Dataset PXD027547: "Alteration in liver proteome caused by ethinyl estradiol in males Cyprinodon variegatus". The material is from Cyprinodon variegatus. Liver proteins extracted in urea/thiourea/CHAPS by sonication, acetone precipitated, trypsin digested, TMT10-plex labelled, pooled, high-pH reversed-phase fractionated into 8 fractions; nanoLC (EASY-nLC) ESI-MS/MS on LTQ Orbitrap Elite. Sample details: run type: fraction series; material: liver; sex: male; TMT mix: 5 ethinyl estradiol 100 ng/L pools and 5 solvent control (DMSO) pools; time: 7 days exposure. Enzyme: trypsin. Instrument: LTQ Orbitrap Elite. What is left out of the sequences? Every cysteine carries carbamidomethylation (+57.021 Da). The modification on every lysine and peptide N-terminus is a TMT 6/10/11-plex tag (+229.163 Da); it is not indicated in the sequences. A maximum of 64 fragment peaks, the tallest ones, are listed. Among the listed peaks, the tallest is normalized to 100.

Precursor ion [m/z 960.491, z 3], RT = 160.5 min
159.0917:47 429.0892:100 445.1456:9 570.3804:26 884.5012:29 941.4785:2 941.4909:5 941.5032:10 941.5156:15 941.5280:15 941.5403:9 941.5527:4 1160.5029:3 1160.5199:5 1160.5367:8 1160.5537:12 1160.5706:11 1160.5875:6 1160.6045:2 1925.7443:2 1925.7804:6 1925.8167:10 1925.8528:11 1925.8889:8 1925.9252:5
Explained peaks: 1160.5706 (y10); 570.3804 (b3); 884.5012 (b6); 941.5280 (b7); 159.0917 (immonium W)
Assignment: NLLENAGWVTQYTPYQPEVSQGR 60%
Observed mass: 2878.451 Da